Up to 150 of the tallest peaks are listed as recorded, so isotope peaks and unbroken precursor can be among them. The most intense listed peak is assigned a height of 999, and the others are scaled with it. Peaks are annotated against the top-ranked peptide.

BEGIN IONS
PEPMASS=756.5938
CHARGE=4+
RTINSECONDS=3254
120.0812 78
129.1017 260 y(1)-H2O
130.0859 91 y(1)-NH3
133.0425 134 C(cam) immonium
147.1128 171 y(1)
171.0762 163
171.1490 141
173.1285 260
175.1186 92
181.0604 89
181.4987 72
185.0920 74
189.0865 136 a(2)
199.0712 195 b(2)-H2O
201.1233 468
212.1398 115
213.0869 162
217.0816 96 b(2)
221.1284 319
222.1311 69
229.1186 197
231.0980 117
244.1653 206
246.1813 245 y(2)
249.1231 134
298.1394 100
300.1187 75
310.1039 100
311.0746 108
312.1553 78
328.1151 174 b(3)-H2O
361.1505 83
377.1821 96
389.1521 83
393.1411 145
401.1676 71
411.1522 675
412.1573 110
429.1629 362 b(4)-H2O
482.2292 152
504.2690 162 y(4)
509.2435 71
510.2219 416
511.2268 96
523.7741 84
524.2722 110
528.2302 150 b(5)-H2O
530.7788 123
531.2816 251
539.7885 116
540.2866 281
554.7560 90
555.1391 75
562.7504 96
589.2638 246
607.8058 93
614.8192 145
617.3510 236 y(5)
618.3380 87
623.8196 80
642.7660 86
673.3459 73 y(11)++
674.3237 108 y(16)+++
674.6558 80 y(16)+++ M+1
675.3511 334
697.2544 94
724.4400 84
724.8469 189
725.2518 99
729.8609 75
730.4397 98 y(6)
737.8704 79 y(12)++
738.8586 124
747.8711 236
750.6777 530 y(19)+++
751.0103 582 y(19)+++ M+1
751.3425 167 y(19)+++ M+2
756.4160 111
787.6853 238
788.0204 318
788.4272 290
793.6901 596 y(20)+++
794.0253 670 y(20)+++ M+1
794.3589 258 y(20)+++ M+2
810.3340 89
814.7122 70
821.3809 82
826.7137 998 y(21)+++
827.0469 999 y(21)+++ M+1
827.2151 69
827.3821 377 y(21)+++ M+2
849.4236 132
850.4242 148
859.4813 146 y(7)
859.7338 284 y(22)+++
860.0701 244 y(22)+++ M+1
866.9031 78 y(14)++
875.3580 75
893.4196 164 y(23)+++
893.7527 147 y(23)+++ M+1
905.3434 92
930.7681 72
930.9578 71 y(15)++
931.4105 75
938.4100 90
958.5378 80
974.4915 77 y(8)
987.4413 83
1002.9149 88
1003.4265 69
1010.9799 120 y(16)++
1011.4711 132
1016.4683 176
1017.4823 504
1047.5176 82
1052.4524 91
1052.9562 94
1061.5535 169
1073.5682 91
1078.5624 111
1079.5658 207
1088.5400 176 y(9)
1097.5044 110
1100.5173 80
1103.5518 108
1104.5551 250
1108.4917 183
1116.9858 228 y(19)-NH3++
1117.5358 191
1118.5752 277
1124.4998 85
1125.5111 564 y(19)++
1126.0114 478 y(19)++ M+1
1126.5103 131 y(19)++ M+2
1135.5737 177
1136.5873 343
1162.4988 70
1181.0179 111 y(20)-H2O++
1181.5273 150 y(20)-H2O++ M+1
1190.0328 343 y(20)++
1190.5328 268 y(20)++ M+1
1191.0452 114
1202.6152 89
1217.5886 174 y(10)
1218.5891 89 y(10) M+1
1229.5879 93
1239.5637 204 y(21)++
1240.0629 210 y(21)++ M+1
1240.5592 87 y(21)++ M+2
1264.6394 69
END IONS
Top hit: ESETVVEGGDC[+57.0215]KEEEKENDEIIEEVK
Probability: 0.99
Elemental formula: C123H199N31O55S | Monoisotopic mass: 3022.3449 Da | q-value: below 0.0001 | Source protein: Uncharacterized protein (KIW84_052904, A0A9D4WRB0) | Order not fixed by the main ion series: E1-S2, G8-D10

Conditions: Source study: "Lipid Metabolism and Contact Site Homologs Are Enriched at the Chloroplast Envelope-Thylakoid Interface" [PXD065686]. The sample was sourced from Lathyrus oleraceus. Protease for the digest: trypsin. Mass spectrometer: Orbitrap Eclipse.